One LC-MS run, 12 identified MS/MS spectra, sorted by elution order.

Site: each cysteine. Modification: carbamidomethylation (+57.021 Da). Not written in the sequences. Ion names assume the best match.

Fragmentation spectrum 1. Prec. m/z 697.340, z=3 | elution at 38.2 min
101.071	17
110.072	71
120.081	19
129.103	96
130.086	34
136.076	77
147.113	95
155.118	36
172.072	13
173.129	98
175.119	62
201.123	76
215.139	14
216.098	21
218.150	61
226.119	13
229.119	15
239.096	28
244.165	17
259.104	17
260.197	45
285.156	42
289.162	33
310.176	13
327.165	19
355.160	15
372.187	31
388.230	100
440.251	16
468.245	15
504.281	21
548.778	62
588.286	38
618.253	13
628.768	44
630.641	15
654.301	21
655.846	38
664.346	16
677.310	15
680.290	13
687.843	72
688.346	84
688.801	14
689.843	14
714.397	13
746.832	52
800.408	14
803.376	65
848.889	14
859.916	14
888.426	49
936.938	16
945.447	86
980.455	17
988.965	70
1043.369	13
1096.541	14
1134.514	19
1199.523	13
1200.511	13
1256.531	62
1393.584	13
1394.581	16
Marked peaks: 147.113 [y1]; 218.150 [y2]; 677.310 [y6]; 1256.531 [y11]; 628.768 [y11++]; 1393.584 [y12]; 746.832 [y13++]; 803.376 [y14++]; 859.916 [y15++]; 888.426 [y16++]; 945.447 [y17++]; 988.965 [y18++]; 201.123 [b2]; 372.187 [b4]; 936.938 [b17++]; 129.103 [y1-H2O]; 130.086 [y1-NH3]; 980.455 [y18-NH3++]; 355.160 [b4-NH3]; 468.245 [b5-NH3]; 173.129 [a2]; 172.072 [internal NG]; 226.119 [internal PQ]; 259.104 [internal SNG]; 285.156 [internal NGL]; 101.071 [Q immonium]; 110.072 [H immonium]; 1394.581 [y12 isotope]
Putative peptide: LSNGLLVHGPQCHSENEAK
Match confidence: 0.99
Elemental formula: C87H140N28O30S | From protein: 5'-3' exoribonuclease 1 (XRN1, Q8IZH2) | Residues: 1476-1494 | Neutral mass: 2088.998 Da | Residues whose order the peaks leave open: G9-H13, S14-E17

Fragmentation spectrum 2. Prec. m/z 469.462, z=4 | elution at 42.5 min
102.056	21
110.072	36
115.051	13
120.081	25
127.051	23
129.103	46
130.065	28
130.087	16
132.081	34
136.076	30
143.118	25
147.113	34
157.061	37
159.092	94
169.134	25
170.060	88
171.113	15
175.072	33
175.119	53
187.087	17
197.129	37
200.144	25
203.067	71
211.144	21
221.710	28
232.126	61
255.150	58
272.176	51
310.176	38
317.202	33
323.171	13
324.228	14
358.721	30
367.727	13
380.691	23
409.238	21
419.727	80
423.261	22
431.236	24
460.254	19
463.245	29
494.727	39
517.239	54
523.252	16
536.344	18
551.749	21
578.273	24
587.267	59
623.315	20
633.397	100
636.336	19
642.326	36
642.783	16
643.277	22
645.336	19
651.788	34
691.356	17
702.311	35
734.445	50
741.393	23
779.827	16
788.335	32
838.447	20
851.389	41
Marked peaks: 175.119 [y1]; 463.245 [y3]; 232.126 [y3++]; 578.273 [y4]; 691.356 [y5]; 851.389 [y6]; 494.727 [y7++]; 551.749 [y8++]; 587.267 [y9++]; 651.788 [y10++]; 788.335 [y13++]; 702.311 [b6]; 642.783 [y10-H2O++]; 643.277 [y10-NH3++]; 779.827 [y13-NH3++]; 272.176 [a2]; 102.056 [E immonium]; 110.072 [H immonium]; 159.092 [W immonium]
Putative peptide: WLGDTEANHCLDCKR
Match confidence: 0.99
Elemental formula: C77H119N25O26S2 | From protein: FYVE and coiled-coil domain-containing protein 1 (FYCO1, Q9BQS8) | Residues: 1170-1184 | Neutral mass: 1873.819 Da | Residues whose order the peaks leave open: W1-L2, G3-T5, C13-K14
Probable second peptide in the scan: SDTPLIYK (2+, m/z 468.76): 147.113 [y1]; 203.067 [b2]; 310.176 [y2]; 423.261 [y3]; 536.344 [y4]; 633.397 [y5]; 734.445 [y6]

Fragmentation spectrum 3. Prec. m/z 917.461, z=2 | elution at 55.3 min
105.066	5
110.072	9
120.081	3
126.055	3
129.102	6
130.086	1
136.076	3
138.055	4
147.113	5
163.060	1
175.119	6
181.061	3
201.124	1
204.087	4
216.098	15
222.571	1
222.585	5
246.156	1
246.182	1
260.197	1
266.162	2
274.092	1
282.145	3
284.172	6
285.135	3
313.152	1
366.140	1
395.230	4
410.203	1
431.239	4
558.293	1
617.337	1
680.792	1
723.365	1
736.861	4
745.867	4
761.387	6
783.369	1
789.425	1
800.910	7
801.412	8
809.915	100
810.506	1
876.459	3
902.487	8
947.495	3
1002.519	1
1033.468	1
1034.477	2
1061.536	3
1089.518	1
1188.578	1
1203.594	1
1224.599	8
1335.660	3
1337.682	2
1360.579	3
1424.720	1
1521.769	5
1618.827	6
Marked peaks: 147.113 [y1]; 284.172 [y2]; 431.239 [y3]; 617.337 [y5]; 789.425 [y7]; 876.459 [y8]; 947.495 [y9]; 1061.536 [y10]; 1224.599 [y11]; 1337.682 [y12]; 1424.720 [y13]; 1521.769 [y14]; 761.387 [y14++]; 1618.827 [y15]; 809.915 [y15++]; 216.098 [b2]; 313.152 [b3]; 410.203 [b4]; 129.102 [y1-H2O]; 130.086 [y1-NH3]; 266.162 [y2-H2O]; 800.910 [y15-H2O++]; 201.124 [internal SI]; 282.145 [internal PPS]; 285.135 [internal FH]; 395.230 [internal PPSI]; 558.293 [internal PPSIY]; 110.072 [H immonium]; 120.081 [F immonium]; 136.076 [Y immonium]; 801.412 [y15-H2O++ isotope]
Putative peptide: SQPPSIYNASATSVFHK
Match confidence: 0.99
Elemental formula: C82H124N22O26 | From protein: Peroxisomal ATPase PEX1 (PEX1, O43933) | Residues: 292-308 | Neutral mass: 1832.907 Da | Residues whose order the peaks leave open: S1-Q2, A11-T12, S13-V14

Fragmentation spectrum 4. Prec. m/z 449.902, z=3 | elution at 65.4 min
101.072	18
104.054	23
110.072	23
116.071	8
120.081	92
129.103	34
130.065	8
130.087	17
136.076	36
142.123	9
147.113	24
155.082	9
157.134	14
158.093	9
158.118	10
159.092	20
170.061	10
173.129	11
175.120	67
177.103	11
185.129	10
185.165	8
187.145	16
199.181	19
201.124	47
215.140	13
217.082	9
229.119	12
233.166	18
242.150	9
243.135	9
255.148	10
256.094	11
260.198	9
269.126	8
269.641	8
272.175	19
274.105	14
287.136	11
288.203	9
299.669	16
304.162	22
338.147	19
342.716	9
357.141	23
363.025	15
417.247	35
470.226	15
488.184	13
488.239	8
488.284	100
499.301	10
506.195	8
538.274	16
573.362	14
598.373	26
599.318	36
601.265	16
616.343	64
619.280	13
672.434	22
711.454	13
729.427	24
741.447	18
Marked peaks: 175.120 [y1]; 304.162 [y2]; 417.247 [y3]; 488.284 [y4]; 616.343 [y5]; 729.427 [y6]; 215.140 [b2]; 488.239 [b5]; 619.280 [b6]; 158.093 [y1-NH3]; 287.136 [y2-NH3]; 599.318 [y5-NH3]; 299.669 [y5-H2O++]; 470.226 [b5-H2O]; 601.265 [b6-H2O]; 187.145 [a2]; 256.094 [internal TDG-H2O]; 274.105 [internal TDG]; 101.072 [Q immonium]; 104.054 [M immonium]
Putative peptide: ITDGTMLQAIER
Match confidence: 0.99
Elemental formula: C56H98N16O20S | From protein: Coatomer subunit gamma-2 (COPG2, Q9UBF2) | Residues: 131-142 | Neutral mass: 1346.684 Da | Residues whose order the peaks leave open: I1-T2, D3-T5

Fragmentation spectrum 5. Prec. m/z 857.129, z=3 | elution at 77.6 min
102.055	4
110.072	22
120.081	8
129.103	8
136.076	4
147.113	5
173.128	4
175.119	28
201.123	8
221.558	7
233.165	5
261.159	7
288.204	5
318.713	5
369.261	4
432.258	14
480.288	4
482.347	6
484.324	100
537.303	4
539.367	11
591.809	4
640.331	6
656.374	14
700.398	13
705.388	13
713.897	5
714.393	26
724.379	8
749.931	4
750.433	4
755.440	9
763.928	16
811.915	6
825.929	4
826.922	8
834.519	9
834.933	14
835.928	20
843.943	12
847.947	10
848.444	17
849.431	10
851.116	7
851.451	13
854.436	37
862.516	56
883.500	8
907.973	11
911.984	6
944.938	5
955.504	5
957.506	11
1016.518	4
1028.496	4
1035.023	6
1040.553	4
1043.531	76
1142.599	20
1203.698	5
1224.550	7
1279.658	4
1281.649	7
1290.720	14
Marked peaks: 175.119 [y1]; 288.204 [y2]; 484.324 [y4]; 656.374 [y6]; 755.440 [y7]; 883.500 [y8]; 1043.531 [y9]; 1142.599 [y10]; 1279.658 [y11]; 640.331 [y11++]; 854.436 [y15++]; 369.261 [b3]; 482.347 [b4]; 539.367 [b5]; 318.713 [b6++]; 862.516 [b8]; 480.288 [b9++]; 1203.698 [b11]; 1290.720 [b12]; 714.393 [b13++]; 763.928 [b14++]; 843.943 [b15++]; 907.973 [b16++]; 957.506 [b17++]; 233.165 [b4-NH3++]; 705.388 [b13-H2O++]; 834.933 [b15-H2O++]; 1035.023 [b19-NH3++]; 834.519 [a8]; 851.451 [p-NH3+++]; 102.055 [E immonium]; 110.072 [H immonium]; 120.081 [F immonium]
Putative peptide: RLVLGPPEPPFSHVCQVGDPVLR
Match confidence: 0.99
Elemental formula: C116H185N33O31S | From protein: Peptide deformylase, mitochondrial (PDF, Q9HBH1) | Residues: 54-76 | Neutral mass: 2568.365 Da | Residues whose order the peaks leave open: R1-V3, P7-E8, P10-F11, G18-D19, P20-V21

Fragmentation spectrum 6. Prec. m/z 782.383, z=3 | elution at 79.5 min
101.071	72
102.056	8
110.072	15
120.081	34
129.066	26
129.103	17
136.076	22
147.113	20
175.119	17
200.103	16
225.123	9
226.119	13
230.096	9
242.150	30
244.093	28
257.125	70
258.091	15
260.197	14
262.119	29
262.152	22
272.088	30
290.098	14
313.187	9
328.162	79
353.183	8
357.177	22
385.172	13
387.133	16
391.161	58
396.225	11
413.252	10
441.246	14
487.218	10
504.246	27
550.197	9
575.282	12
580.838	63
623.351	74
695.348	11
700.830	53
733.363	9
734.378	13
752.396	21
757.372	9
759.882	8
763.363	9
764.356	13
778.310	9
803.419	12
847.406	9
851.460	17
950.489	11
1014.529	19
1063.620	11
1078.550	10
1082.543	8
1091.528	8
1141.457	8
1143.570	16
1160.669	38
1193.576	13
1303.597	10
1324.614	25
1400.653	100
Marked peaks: 147.113 [y1]; 260.197 [y2]; 623.351 [y5]; 752.396 [y6]; 851.460 [y7]; 1014.529 [y8]; 1143.570 [y9]; 1303.597 [y10]; 1400.653 [y11]; 700.830 [y11++]; 757.372 [y12++]; 129.066 [b2]; 257.125 [b3]; 328.162 [b4]; 441.246 [b5]; 129.103 [y1-H2O]; 734.378 [y6-H2O]; 101.071 [a2]; 413.252 [a5]; 200.103 [internal AQ]; 230.096 [internal PC-CO]; 244.093 [internal NE]; 258.091 [internal PC]; 262.119 [internal FN]; 313.187 [internal QAI]; 357.177 [internal NEL]; 387.133 [internal PCE]; 391.161 [internal FNE]; 504.246 [internal IFNE]; 550.197 [internal PCEY]; 778.310 [internal PCEYVE]; 102.056 [E immonium]; 110.072 [H immonium]; 120.081 [F immonium]; 136.076 [Y immonium]
Putative peptide: GAQAIFNELPCEYVEPHELK via the M+1 peak
Match confidence: 0.90
Elemental formula: C105H158N26O33S | From protein: Alpha-aminoadipic semialdehyde synthase, mitochondrial (AASS, Q9UDR5) | Residues: 230-249 | Neutral mass: 2344.127 Da (M+1 peak) | Residues whose order the peaks leave open: G1-A2, F6-E8, P16-E18

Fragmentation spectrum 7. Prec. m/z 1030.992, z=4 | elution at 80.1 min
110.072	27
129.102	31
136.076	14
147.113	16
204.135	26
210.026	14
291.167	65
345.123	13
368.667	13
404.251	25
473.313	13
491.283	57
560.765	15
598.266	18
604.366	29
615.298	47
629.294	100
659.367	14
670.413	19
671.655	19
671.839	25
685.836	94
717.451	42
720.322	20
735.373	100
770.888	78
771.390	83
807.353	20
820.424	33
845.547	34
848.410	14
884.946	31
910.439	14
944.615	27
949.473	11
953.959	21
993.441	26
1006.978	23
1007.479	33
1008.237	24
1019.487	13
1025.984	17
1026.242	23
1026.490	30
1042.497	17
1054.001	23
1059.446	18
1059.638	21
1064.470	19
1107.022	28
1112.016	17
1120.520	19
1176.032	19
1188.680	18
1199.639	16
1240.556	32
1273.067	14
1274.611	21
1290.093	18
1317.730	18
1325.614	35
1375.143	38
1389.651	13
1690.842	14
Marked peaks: 147.113 [y1]; 204.135 [y2]; 291.167 [y3]; 404.251 [y4]; 491.283 [y5]; 604.366 [y6]; 717.451 [y7]; 845.547 [y8]; 944.615 [y9]; 1059.638 [y10]; 1188.680 [y11]; 1317.730 [y12]; 659.367 [y12++]; 1690.842 [y15]; 910.439 [y16++]; 953.959 [y17++]; 1054.001 [y19++]; 1176.032 [y21++]; 1240.556 [y22++]; 1290.093 [y23++]; 1325.614 [y24++]; 1375.143 [y25++]; 129.102 [y1-H2O]; 1026.490 [p-H2O++++]; 110.072 [H immonium]
Putative peptide: (+42.01)-CGSGPVHISGQHLVAVEEDAESEDEEEEDVKLLSISGK
Match confidence: 0.90
Elemental formula: C172H274N46O69S | From protein: Nucleophosmin (NPM1, P06748) | Residues: 104-141 | Neutral mass: 4119.939 Da | Residues whose order the peaks leave open: C1-L13, E18-D19, A20-E21, D24-E26

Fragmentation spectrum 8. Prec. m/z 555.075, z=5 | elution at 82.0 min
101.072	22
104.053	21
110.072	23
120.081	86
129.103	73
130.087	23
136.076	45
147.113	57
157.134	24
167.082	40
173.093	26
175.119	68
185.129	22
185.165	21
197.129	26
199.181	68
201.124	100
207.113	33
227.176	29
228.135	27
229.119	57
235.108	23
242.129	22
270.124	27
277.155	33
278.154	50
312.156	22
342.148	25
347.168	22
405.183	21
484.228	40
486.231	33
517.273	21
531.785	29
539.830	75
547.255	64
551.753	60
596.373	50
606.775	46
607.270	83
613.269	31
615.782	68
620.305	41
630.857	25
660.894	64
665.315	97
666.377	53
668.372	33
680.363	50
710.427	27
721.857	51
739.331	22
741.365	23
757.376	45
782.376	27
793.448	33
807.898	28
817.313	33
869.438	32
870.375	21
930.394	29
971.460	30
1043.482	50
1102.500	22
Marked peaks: 175.119 [y1]; 347.168 [y3]; 484.228 [y4]; 613.269 [y5]; 741.365 [y6]; 971.460 [y8]; 486.231 [y8++]; 1102.500 [y9]; 551.753 [y9++]; 615.782 [y10++]; 665.315 [y11++]; 721.857 [y12++]; 757.376 [y13++]; 807.898 [y14++]; 227.176 [b2]; 1043.482 [b9]; 606.775 [y10-H2O++]; 607.270 [y10-NH3++]; 620.305 [b11-H2O++]; 199.181 [a2]; 157.134 [internal AL-CO]; 173.093 [internal TA]; 185.129 [internal AL]; 201.124 [internal IS]; 207.113 [internal FS-CO]; 228.135 [internal VQ]; 229.119 [internal DL]; 235.108 [internal FS]; 101.072 [Q immonium]; 104.053 [M immonium]; 110.072 [H immonium]; 120.081 [F immonium]
Putative peptide: IISHFSQDDLTALVQMTEKEHGDR via the M+1 peak
Match confidence: 0.90
Elemental formula: C118H188N34O41S | From protein: Activating signal cointegrator 1 complex subunit 3 (ASCC3, Q8N3C0) | Residues: 137-160 | Neutral mass: 2770.339 Da (M+1 peak) | Residues whose order the peaks leave open: S3-D9, T17-E18, G22-D23

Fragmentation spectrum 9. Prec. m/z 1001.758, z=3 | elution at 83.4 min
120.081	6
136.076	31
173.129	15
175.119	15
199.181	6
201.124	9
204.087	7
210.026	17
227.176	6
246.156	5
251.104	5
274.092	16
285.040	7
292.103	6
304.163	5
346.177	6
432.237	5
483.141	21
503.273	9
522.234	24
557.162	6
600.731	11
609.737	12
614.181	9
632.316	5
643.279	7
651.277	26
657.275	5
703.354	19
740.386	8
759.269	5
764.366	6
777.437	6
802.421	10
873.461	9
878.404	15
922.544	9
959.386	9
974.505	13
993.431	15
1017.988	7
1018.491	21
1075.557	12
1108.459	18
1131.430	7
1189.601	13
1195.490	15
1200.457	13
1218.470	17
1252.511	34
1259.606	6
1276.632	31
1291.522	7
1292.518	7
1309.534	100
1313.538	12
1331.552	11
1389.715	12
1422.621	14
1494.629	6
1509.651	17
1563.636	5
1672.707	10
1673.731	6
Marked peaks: 175.119 [y1]; 304.163 [y2]; 522.234 [y4]; 651.277 [y5]; 764.366 [y6]; 878.404 [y7]; 993.431 [y8]; 1108.459 [y9]; 1195.490 [y10]; 1252.511 [y11]; 1309.534 [y12]; 1422.621 [y13]; 1509.651 [y14]; 1672.707 [y15]; 759.269 [b6]; 959.386 [b8]; 1131.430 [b10]; 1218.470 [b11]; 609.737 [b11++]; 1331.552 [b12]; 1494.629 [b13]; 1291.522 [y12-H2O]; 1292.518 [y12-NH3]; 1200.457 [b11-H2O]; 600.731 [b11-H2O++]; 1313.538 [b12-H2O]; 657.275 [b12-H2O++]; 1563.636 [b14-H2O]; 173.129 [internal SL-CO]; 201.124 [internal SL]; 251.104 [internal YS]; 136.076 [Y immonium]
Putative peptide: GWHSMCSLGDSIYSIGGSDDNIESMER
Match confidence: 0.99
Elemental formula: C123H187N35O47S3 | From protein: Kelch-like protein 36 (KLHL36, Q8N4N3) | Residues: 484-510 | Neutral mass: 3002.252 Da | Residues whose order the peaks leave open: G1-C6, S7-L8, G9-D10, S24-M25

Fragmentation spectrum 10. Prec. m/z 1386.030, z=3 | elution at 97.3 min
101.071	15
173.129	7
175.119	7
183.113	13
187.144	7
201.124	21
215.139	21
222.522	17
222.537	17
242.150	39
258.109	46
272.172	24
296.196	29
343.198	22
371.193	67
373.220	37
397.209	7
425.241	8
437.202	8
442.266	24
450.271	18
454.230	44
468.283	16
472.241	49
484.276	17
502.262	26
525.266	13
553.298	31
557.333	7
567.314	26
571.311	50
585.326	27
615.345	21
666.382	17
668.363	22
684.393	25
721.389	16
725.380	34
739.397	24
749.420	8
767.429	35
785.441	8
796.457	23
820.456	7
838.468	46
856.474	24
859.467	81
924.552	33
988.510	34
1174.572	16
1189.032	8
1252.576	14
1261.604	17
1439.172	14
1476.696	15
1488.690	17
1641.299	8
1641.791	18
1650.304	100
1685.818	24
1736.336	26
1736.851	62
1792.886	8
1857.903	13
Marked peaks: 175.119 [y1]; 272.172 [y2]; 373.220 [y3]; 502.262 [y4]; 615.345 [y5]; 859.467 [y7]; 988.510 [y8]; 1174.572 [y10]; 1261.604 [y11]; 1476.696 [y13]; 1252.576 [y22++]; 1488.690 [y27++]; 1650.304 [y30++]; 1685.818 [y31++]; 1736.336 [y32++]; 1792.886 [y33++]; 201.124 [b2]; 442.266 [b4]; 571.311 [b5]; 684.393 [b6]; 785.441 [b7]; 856.474 [b8]; 1641.299 [y30-H2O++]; 1641.791 [y30-NH3++]; 183.113 [b2-H2O]; 296.196 [b3-H2O]; 425.241 [b4-NH3]; 553.298 [b5-H2O]; 666.382 [b6-H2O]; 767.429 [b7-H2O]; 838.468 [b8-H2O]; 173.129 [a2]; 187.144 [internal TI-CO]; 215.139 [internal TI]; 242.150 [internal IQ]; 258.109 [internal QE]; 343.198 [internal TIQ]; 371.193 [internal IQE]; 472.241 [internal TIQE]; 484.276 [internal IQEL]; 101.071 [Q immonium]; 1736.851 [y32++ isotope]
Putative peptide: VTIQELTAPLLTTAQAKPGETQEEETNSGEEPFIETPR via the M+1 peak
Match confidence: 0.90
Elemental formula: C179H288N46O67 | From protein: Beclin-1 (BECN1, Q14457) | Residues: 37-74 | Neutral mass: 4155.068 Da (M+1 peak) | Residues whose order the peaks leave open: V1-T2, I3-Q4, P9-L11, T12-A16, K17-E25, T26-N27, G29-E30, P32-F33

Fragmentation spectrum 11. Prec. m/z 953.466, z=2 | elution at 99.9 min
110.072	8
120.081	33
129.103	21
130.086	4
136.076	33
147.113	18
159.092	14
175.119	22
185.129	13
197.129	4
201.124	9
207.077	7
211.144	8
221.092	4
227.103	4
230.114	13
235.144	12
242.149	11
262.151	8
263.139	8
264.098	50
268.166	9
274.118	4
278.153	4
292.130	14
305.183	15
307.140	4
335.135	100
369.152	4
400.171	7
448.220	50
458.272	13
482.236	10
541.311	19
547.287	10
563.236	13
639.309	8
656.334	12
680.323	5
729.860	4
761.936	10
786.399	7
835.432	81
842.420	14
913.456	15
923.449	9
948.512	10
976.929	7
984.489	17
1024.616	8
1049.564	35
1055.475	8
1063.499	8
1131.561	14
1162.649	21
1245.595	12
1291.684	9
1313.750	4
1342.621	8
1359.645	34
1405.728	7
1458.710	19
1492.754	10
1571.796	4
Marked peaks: 147.113 [y1]; 305.183 [y3]; 541.311 [y5]; 656.334 [y6]; 842.420 [y7]; 913.456 [y8]; 984.489 [y9]; 1131.561 [y10]; 1245.595 [y11]; 1359.645 [y12]; 680.323 [y12++]; 1458.710 [y13]; 729.860 [y13++]; 1571.796 [y14]; 786.399 [y14++]; 207.077 [b1]; 264.098 [b2]; 335.135 [b3]; 448.220 [b4]; 547.287 [b5]; 129.103 [y1-H2O]; 130.086 [y1-NH3]; 201.124 [y2-NH3]; 639.309 [y6-NH3]; 1342.621 [y12-NH3]; 307.140 [a3]; 185.129 [internal AL]; 242.149 [internal GAL]; 110.072 [H immonium]; 120.081 [F immonium]; 136.076 [Y immonium]; 159.092 [W immonium]
Putative peptide: (+43.01)-YGALVNNFAAWDHVSAK
Match confidence: 0.99
Elemental formula: C87H124N24O25 | From protein: 5-cytosine rRNA methyltransferase NSUN4 (NSUN4, Q96CB9) | Residues: 73-89 | Neutral mass: 1904.917 Da | Residues whose order the peaks leave open: H13-V14, S15-A16

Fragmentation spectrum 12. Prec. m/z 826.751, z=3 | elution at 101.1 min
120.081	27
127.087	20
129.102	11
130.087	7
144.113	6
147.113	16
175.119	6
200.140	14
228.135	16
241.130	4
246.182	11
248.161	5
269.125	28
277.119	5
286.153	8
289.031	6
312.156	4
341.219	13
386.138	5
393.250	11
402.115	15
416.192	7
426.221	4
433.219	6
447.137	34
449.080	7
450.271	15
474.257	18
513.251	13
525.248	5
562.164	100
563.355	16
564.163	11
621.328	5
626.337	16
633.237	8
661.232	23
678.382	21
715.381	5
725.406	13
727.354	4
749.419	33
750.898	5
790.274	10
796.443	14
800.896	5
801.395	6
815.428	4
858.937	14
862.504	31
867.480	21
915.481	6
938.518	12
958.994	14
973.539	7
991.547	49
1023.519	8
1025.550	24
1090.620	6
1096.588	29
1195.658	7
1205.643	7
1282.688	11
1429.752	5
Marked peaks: 175.119 [y1]; 426.221 [y3]; 513.251 [y4]; 626.337 [y5]; 725.406 [y6]; 796.443 [y7]; 867.480 [y8]; 938.518 [y9]; 1025.550 [y10]; 1096.588 [y11]; 1195.658 [y12]; 1282.688 [y13]; 1429.752 [y14]; 715.381 [y14++]; 750.898 [y15++]; 815.428 [y16++]; 858.937 [y17++]; 915.481 [y18++]; 958.994 [y19++]; 1023.519 [y20++]; 286.153 [b2]; 433.219 [b3]; 525.248 [b9++]; 727.354 [b13++]; 269.125 [b2-NH3]; 416.192 [b3-NH3]; 144.113 [a1]; 120.081 [F immonium]
Putative peptide: (+43.01)-KNFESLSEAFSVASAAAVLSHNR
Match confidence: 0.99
Elemental formula: C107H168N32O36 | From protein: Dolichyl-diphosphooligosaccharide--protein glycosyltransferase subunit 2 (RPN2, P04844) | Residues: 244-266 | Neutral mass: 2477.231 Da | Residues whose order the peaks leave open: K1-N2, H21-N22

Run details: The sample originates from Homo sapiens. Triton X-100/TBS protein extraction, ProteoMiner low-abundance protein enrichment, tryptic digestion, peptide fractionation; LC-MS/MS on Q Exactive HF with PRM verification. Sample conditions: material: bladder tissue; method: LC-MS/MS, Q Exactive HF. Digestion enzyme: trypsin. The method of fragmentation was HCD.